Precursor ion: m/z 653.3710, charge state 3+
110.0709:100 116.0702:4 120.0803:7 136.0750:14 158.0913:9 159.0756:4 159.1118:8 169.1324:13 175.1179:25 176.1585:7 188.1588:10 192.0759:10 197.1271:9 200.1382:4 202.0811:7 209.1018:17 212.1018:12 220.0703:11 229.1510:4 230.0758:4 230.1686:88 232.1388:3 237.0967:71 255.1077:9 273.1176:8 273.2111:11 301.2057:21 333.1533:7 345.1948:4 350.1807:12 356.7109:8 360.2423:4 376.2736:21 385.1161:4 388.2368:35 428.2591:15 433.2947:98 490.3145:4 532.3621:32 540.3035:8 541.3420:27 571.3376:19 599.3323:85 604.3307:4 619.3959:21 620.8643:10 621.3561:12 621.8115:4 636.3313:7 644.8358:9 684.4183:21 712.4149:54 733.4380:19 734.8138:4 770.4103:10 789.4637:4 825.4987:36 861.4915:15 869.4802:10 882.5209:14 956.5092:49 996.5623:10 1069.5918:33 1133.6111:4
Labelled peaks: 433.29 = y(2), 230.17 = whole tag, 599.33 = b(4), 712.41 = b(5), 825.50 = b(6), 388.24 = b(2), 532.36 = y(3), 684.42 = a(5), 301.21 = b(1), 376.27 = y(1), 619.40 = y(4), 733.44 = y(5), 571.34 = a(4), 861.49 = y(7), 882.52 = b(7), 273.21 = a(1), 996.56 = b(8), 255.11 = internal GNT-H2O, 273.12 = internal GNT, 360.24 = a(2), 1133.61 = y(10)
ID: [TMT6plex]-ASPNLIGNTGANSVGK[TMT6plex] (very high, 99%)
Molecular formula: C78[13C]8H146N22[15N]2O27
Precursor neutral mass: 1957.091 Da

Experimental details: Species listed for the study: Mus musculus and Rattus norvegicus. Peptides were produced with trypsin as the protease. Instrument used: Q Exactive HF.